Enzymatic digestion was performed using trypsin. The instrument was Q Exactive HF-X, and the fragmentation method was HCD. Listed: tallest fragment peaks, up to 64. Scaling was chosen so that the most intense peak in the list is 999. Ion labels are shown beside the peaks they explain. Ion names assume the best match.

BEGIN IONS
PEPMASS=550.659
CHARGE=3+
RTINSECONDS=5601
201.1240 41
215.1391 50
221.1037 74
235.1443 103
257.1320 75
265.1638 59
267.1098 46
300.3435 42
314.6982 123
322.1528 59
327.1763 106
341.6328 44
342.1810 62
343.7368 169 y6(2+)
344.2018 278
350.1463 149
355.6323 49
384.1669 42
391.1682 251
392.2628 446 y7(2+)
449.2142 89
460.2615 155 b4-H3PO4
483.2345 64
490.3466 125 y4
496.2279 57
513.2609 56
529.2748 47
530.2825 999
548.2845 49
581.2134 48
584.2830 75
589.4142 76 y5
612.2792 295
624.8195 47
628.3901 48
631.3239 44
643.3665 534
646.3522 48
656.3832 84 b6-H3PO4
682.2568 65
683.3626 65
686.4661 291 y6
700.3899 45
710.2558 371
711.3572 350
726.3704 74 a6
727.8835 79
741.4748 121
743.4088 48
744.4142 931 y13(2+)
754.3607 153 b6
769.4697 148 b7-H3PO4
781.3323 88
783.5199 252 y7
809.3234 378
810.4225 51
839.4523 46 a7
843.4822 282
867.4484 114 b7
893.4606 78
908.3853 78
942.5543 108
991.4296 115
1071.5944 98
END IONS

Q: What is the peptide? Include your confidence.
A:
1. R(+6.02)VES(+79.97)PVLPPVLVPR(+6.02) | secure, 99%

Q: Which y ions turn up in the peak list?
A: y4, y5, y6, y7 and y13.

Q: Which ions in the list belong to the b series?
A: b6 and b7.

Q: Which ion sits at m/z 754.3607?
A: The annotation at m/z 754.3607 is b6, which stands for the first 6 residues (RVESPV), charge 1+.

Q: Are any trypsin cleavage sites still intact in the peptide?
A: No site was missed.